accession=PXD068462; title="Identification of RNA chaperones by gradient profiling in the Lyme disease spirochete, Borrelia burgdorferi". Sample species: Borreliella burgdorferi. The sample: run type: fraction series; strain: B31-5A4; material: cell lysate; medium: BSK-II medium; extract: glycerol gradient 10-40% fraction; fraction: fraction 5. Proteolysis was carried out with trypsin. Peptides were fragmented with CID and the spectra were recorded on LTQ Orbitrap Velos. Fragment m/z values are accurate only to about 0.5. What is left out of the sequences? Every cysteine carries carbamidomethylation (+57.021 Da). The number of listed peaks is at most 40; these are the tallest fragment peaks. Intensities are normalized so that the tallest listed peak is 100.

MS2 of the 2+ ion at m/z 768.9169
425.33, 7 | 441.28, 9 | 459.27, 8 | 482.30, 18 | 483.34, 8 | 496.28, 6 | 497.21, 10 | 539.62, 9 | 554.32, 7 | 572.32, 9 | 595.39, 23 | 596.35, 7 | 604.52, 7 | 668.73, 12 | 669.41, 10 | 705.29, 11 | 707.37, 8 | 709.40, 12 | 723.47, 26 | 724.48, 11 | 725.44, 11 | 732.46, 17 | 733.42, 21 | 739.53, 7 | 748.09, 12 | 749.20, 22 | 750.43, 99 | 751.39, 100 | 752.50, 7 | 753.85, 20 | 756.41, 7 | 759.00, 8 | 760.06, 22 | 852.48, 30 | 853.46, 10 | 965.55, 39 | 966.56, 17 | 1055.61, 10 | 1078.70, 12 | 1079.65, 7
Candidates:
  SLEEIIEKLGSYR (confidence 0.99)
Modified residues: none; Explained intensity: 42%; Source protein: DNA-directed RNA polymerase subunit alpha (rpoA, O51455); Residues: 310-322; Observed mass: 1535.819 Da; Residues the ladder does not order: L2-E3, S11-R13
Fragment matches: 425.33 = y3, 441.28 = b4-H2O, 459.27 = b4, 482.30 = y4, 554.32 = b5-H2O, 572.32 = b5, 595.39 = y5, 596.35 = y5 M+1, 604.52 = y10++, 723.47 = y6, 724.48 = y6 M+1, 725.44 = y12++, 760.06 = precursor-H2O++, 852.48 = y7, 853.46 = y7 M+1, 965.55 = y8, 966.56 = y8 M+1, 1055.61 = b9, 1078.70 = y9, 1079.65 = y9 M+1